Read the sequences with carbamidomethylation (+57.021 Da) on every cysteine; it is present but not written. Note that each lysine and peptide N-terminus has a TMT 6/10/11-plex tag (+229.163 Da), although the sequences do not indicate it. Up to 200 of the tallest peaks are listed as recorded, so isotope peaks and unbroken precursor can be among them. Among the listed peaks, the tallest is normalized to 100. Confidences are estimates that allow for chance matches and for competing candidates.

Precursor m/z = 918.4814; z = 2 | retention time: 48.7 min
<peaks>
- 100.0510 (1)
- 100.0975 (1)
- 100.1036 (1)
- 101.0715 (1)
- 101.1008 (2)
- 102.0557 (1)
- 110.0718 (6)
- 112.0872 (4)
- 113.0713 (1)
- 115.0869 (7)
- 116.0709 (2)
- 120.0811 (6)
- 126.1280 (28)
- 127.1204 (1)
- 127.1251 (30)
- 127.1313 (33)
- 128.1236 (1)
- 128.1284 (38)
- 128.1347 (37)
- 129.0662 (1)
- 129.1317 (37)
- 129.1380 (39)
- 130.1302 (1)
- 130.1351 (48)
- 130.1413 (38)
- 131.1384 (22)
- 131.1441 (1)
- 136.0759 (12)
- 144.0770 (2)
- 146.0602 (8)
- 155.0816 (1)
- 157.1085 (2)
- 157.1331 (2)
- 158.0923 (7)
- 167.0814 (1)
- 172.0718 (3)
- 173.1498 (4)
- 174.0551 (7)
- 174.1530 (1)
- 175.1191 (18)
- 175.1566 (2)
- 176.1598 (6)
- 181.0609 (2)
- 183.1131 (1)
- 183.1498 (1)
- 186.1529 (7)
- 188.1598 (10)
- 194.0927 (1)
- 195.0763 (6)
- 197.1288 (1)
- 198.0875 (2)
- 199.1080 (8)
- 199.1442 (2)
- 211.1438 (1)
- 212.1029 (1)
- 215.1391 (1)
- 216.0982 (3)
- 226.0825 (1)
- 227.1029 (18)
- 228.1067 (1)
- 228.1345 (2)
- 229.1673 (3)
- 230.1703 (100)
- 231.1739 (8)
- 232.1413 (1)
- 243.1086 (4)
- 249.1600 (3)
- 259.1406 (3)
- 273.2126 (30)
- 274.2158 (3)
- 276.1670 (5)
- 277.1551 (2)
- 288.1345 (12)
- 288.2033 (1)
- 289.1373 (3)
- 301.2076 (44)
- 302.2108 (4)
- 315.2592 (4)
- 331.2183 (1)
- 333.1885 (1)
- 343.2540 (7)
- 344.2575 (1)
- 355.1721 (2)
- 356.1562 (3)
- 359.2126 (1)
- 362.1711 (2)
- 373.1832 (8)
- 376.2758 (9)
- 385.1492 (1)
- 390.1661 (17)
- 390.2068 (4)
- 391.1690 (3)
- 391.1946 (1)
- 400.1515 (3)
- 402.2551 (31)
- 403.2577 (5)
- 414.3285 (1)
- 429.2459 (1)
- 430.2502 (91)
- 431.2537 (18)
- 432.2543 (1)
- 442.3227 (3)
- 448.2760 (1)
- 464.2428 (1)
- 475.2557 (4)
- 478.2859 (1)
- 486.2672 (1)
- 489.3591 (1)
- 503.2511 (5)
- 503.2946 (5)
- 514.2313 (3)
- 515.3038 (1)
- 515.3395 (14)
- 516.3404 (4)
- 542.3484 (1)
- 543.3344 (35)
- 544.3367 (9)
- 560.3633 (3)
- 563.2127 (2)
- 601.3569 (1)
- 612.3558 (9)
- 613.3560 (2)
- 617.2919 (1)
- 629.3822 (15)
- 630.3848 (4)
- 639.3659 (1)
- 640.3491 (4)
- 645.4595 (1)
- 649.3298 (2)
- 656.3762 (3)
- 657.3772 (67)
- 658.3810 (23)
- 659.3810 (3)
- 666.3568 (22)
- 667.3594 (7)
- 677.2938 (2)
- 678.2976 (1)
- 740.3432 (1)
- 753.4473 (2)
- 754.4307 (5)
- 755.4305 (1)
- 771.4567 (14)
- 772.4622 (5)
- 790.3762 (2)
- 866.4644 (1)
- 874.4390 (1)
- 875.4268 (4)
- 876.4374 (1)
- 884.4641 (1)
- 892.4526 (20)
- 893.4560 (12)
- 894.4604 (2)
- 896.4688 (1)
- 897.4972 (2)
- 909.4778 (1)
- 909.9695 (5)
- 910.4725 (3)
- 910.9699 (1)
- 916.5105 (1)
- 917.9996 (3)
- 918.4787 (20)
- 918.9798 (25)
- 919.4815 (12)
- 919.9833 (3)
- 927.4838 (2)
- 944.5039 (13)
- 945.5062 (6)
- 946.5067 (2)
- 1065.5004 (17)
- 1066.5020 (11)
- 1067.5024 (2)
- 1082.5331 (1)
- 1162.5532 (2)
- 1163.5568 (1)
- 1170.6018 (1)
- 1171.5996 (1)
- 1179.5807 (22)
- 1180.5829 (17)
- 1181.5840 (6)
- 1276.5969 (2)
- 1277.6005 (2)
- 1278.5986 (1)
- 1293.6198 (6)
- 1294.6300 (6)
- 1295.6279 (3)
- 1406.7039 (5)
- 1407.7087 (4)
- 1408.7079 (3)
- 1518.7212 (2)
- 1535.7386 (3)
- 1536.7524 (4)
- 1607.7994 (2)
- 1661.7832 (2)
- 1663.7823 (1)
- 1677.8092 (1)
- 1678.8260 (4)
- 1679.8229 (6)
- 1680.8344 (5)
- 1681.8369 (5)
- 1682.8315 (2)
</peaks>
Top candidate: AELNPW(+3.99)PEYINTR
ID confidence: probable
Modified residues: oxidation to kynurenine on W6 | Precursor mass error: +3.6 ppm | Explained intensity: 85% | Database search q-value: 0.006 | From protein: Threonine--tRNA ligase 1, cytoplasmic (Tars1, Q9D0R2) | Residues: 44-56 | Organism: Mus musculus | Order taken from the database: P7-E8
Peak identities: immonium E at 102.0557, immonium R-NH3 at 112.0872, reporter ion at 126.1280, reporter ion at 127.1204, reporter ion at 127.1251, reporter ion at 127.1313, reporter ion at 128.1236, reporter ion at 128.1284, reporter ion at 128.1347, reporter ion at 129.1317, reporter ion at 129.1380, reporter ion at 130.1302, reporter ion at 130.1351, reporter ion at 130.1413, reporter ion at 131.1384, reporter ion at 131.1441, immonium Y at 136.0759, y1-H2O at 157.1085, y1-NH3 at 158.0923, y1 at 175.1191, internal NT-H2O at 198.0875, internal PE-CO at 199.1080, internal NP at 212.1029, internal NT at 216.0982, internal PE at 227.1029, internal PE M+1 at 228.1067, internal LN at 228.1345, tag ion at 230.1703, tag ion M+1 at 231.1739, internal YI-CO at 249.1600, y2-NH3 at 259.1406, a1 at 273.2126, a1 M+1 at 274.2158, y2 at 276.1670, internal YI at 277.1551, internal PW(+3.99) at 288.1345, internal PW(+3.99) M+1 at 289.1373, b1 at 301.2076, b1 M+1 at 302.2108, y3-NH3 at 373.1832, internal PEY at 390.1661, y3 at 390.2068, internal PEY M+1 at 391.1690, internal YIN at 391.1946, a2 at 402.2551, a2 M+1 at 403.2577, b2 at 430.2502, b2 M+1 at 431.2537, b2 M+2 at 432.2543, y4-NH3 at 486.2672, internal PEYI at 503.2511, y4 at 503.2946, internal PW(+3.99)PE at 514.2313, a3 at 515.3395, a3 M+1 at 516.3404, b3 at 543.3344, b3 M+1 at 544.3367, internal PEYIN at 617.2919, a4 at 629.3822, a4 M+1 at 630.3848, b4-H2O at 639.3659, b4-NH3 at 640.3491, y5-NH3 at 649.3298, b4 at 657.3772, b4 M+1 at 658.3810, b4 M+2 at 659.3810, y5 at 666.3568, y5 M+1 at 667.3594, internal PW(+3.99)PEY at 677.2938, internal PW(+3.99)PEY M+1 at 678.2976, b5 at 754.4307, b5 M+1 at 755.4305, internal PW(+3.99)PEYI at 790.3762, y7-H2O at 874.4390, y7-NH3 at 875.4268, y7-NH3 M+1 at 876.4374, y7 at 892.4526, y7 M+1 at 893.4560, y7 M+2 at 894.4604, p-H2O^2 at 909.4778, p-NH3^2 at 909.9695, p-NH3^2 M+1 at 910.4725, p-NH3^2 M+2 at 910.9699, a6 at 916.5105, p^2 at 918.4787, p^2 M+1 at 918.9798, p^2 M+2 at 919.4815, p^2 M+3 at 919.9833, b6-NH3 at 927.4838, b6 at 944.5039, b6 M+1 at 945.5062, b6 M+2 at 946.5067, y8-NH3 at 1065.5004, y8-NH3 M+1 at 1066.5020, y8-NH3 M+2 at 1067.5024, y8 at 1082.5331, y9-NH3 at 1162.5532, y9-NH3 M+1 at 1163.5568, b8 at 1170.6018, b8 M+1 at 1171.5996, y9 at 1179.5807, y9 M+1 at 1180.5829, y9 M+2 at 1181.5840, y10-NH3 at 1276.5969, y10-NH3 M+1 at 1277.6005, y10-NH3 M+2 at 1278.5986, y10 at 1293.6198, y10 M+1 at 1294.6300, y10 M+2 at 1295.6279, y11 at 1406.7039, y11 M+1 at 1407.7087, y11 M+2 at 1408.7079, y12-NH3 at 1518.7212, y12 at 1535.7386, y12 M+1 at 1536.7524

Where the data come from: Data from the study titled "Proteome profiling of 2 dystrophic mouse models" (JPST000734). The specimen is from Mus musculus. Recorded for this sample: strain: C57BL/6 background; material: tibialis anterior muscle; health: mixed: healthy and Duchenne muscular dystrophy models; time: 80 weeks of age; multiplexed genotypes: wild type, mdx, mdx52 (3 mice each); fraction: IEF fraction 47. The protease here was trypsin. Fragmentation was carried out by HCD, with Q Exactive as the instrument.